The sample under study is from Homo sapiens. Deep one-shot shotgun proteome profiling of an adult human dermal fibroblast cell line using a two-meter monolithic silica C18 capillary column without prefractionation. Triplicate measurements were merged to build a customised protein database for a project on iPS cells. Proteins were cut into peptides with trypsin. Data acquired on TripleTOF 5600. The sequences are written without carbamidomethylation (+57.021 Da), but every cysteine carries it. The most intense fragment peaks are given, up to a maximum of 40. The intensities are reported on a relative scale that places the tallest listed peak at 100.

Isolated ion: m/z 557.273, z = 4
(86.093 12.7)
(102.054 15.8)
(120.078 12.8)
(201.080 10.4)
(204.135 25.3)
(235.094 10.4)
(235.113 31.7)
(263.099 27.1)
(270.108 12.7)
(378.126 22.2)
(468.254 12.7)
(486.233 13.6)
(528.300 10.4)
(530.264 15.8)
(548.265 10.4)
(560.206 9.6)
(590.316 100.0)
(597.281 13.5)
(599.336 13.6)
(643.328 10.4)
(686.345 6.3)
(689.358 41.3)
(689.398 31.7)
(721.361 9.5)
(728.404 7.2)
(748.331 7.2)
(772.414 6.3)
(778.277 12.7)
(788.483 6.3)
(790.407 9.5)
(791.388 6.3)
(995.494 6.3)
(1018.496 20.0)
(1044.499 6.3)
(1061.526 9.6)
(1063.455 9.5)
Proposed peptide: DFIATLEAEAFDDVVGETVGK (very likely)
Elemental formula: C99H152N22O36
Theoretical neutral mass: 2225.0740 Da
Intensity explained: 42%
Bonds covered: 7 of 20
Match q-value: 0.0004
Organism: Homo sapiens
Measured neutral mass: 2225.063 Da
Interpreted peaks: 102.05 = imm. E, 120.08 = imm. F, 204.14 = y2, 263.10 = b2, 530.26 = b5-H2O, 548.27 = b5, 590.32 = y6, 790.41 = b7, 1018.50 = y10, 1061.53 = b10